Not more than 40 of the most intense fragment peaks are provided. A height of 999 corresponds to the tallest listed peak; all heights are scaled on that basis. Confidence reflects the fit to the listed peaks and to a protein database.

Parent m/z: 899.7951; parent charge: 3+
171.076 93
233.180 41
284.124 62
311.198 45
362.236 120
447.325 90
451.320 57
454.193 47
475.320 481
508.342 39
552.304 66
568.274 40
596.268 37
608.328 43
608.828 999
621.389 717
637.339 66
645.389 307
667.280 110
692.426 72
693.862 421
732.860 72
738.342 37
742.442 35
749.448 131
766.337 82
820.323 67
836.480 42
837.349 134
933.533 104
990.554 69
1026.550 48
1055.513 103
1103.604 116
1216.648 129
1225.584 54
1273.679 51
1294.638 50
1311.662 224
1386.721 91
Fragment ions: 451.32 y1+ +K[+304.2071], 508.34 y2+ +G, 621.39 y3+ +P[+15.9949], 311.20 y3++, 692.43 y4+ +A, 749.45 y5+ +G, 836.48 y6+ +S, 933.53 y7+ +P, 990.55 y8+ +G, 1103.60 y9+ +P[+15.9949], 552.30 y9++, 1216.65 y10+ +P[+15.9949], 608.83 y10++, 1273.68 y11+ +G, 637.34 y11++, 1386.72 y12+ +P[+15.9949], 693.86 y12++, 1055.51 y20++, 362.24 b1+ +[+304.2071]-G, 475.32 b2+ +L, 645.39 b4+ +P[+15.9949]G, 742.44 b5+ +P, 1026.55 b8+ +P[+15.9949]GN, 1311.66 b11+ +NGN, 1294.64 b11-NH3+, 447.33 a2+, 171.08 internal P[+15.9949]G, 284.12 internal P[+15.9949]GP[+15.9949], 454.19 internal P[+15.9949]GP[+15.9949]P[+15.9949]G
Call: [+304.2071]-GLP[+15.9949]GPP[+15.9949]GNNGNP[+15.9949]GP[+15.9949]P[+15.9949]GPSGAP[+15.9949]GK[+304.2071] 70%

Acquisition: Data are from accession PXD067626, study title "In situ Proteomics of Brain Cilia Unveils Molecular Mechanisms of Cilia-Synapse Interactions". The sample was taken from Mus musculus. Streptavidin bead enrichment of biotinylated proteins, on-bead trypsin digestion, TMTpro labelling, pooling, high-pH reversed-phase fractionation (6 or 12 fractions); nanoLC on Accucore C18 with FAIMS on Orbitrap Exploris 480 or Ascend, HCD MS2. Digestion was done with trypsin. Precursor fragmentation: HCD.